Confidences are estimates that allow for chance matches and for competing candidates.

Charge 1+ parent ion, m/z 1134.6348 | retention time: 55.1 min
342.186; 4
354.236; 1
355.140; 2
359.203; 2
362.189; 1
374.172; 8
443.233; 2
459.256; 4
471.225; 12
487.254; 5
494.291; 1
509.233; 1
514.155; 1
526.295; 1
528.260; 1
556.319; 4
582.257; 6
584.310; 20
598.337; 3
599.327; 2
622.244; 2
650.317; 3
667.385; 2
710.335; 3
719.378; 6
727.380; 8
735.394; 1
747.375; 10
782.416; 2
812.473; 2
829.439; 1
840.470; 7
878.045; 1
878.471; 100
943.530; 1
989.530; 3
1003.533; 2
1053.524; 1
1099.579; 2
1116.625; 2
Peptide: KQPPFEIYL
Est. probability: 95%
Also possible: none
Modifications: none
Precursor mass error: +13.6 ppm
Matched intensity: 77%
Backbone bonds with an ion: 5 of 8
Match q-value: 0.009
Organism: Homo sapiens
Observed mass: 1133.628 Da
Order not fixed by the main ion series: K1-Q2, P3-F5
What each peak is: internal PPF at 342.186, internal PFE at 374.172, internal PPFE at 471.225, internal PFEI at 487.254, internal PPFEI at 584.310, b5 at 598.337, internal PFEIY at 650.317, b6 at 727.380, internal PPFEIY at 747.375, a7 at 812.473, b7 at 840.470, y7 at 878.471, b8 at 1003.533, precursor-H2O at 1116.625

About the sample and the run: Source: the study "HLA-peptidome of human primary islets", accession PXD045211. Sample origin: Homo sapiens. Enzyme field: none; sample not digested. Measurements were performed with timsTOF SCP as the instrument.